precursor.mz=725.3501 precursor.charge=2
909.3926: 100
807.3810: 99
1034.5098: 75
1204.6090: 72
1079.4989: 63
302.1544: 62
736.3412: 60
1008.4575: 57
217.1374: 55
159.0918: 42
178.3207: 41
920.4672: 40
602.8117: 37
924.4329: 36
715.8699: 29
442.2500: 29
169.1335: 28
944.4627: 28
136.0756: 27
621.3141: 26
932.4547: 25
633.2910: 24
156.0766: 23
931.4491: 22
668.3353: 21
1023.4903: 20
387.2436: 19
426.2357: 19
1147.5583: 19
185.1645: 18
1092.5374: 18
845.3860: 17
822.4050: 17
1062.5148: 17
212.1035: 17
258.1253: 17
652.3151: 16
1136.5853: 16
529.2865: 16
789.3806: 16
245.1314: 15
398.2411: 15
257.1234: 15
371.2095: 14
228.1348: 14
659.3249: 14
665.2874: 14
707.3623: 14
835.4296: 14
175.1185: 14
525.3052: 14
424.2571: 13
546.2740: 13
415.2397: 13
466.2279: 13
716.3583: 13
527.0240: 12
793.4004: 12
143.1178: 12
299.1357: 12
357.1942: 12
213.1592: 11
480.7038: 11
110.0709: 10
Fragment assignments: 175.12 is y1, 546.27 is y4, 909.39 is y7, 1008.46 is y8, 1079.50 is y9, 633.29 is y10^2, 371.21 is b3, 442.25 is b4, 944.46 is y8-CH4SO, 357.19 is int(WAV), 159.09 is imm. W
Peptide matches:
1. LAWAVSEM(ox)QGWR: 99%
Mods: oxidation on M8
Chemical formula: C65H96N18O18S
Mass error: -1.0 ppm
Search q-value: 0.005
Measured neutral mass: 1448.686 Da
Residues the ladder does not order: L1-A2, S6-M8, Q9-W11

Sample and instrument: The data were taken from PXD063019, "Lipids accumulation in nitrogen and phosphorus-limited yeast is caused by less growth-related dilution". Organisms in this study: Yarrowia lipolytica and Rhodotorula toruloides. The sample: strain: IFO0880; material: cells; method: label-free data-dependent acquisition, Orbitrap Fusion Lumos. For digestion, trypsin was used. Fragmentation technique: HCD.